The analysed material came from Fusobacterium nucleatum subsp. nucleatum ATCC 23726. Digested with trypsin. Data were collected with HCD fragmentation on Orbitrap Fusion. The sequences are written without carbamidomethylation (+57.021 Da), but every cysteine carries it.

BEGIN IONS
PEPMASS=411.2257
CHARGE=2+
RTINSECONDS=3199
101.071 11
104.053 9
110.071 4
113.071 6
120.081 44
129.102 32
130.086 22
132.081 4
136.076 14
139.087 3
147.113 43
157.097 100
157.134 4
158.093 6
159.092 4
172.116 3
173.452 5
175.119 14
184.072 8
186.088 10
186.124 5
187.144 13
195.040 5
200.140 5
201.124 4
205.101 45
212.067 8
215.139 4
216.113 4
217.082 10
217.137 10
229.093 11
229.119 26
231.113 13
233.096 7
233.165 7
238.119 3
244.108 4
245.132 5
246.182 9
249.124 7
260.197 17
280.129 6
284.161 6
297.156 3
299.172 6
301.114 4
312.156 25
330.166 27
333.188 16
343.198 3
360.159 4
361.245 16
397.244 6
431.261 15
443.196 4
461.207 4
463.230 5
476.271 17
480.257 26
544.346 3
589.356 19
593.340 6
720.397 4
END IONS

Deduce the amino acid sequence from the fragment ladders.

The precursor at m/z 411.2257 with charge 2+ has a neutral mass of 820.437 Da.

Take water plus a proton (19.018) as the start and read the y series from the C-terminus:
y1 147.113: +128.095 = K
y2 260.197: +113.084 = L/I
y3 361.245: +101.048 = T
y4 476.271: +115.026 = D
y5 589.356: +113.085 = L/I
y6 720.397: +131.041 = M
Between the last y ion and the whole peptide (MH+): 101.05 = T

b ladder from the N-terminus, baseline proton = 1.007:
b2 233.096: +232.089 = maybe M + T; order not shown
b4 461.207: +228.111 = maybe D + L/I, or E + V, or M + P; order not shown
From the last b ion to the whole peptide (MH+, less water): 342.23 = a gap that this step does not resolve

Peptide: TMIDTIK | calculated mass: 820.436 Da. The steps do not tell L from I, so the letters chosen there are not shown by the ladders.

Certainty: very high, 99%
Fragment annotation:
m/z 104.053: Imm-M
m/z 129.102: y1-H2O
m/z 130.086: y1-NH3
m/z 147.113: y1
m/z 205.101: a2
m/z 233.096: b2
m/z 260.197: y2
m/z 312.156: internal IDT-H2O
m/z 330.166: internal IDT
m/z 360.159: internal MID
m/z 361.245: y3
m/z 443.196: b4-H2O
m/z 461.207: b4
m/z 476.271: y4
m/z 589.356: y5
m/z 720.397: y6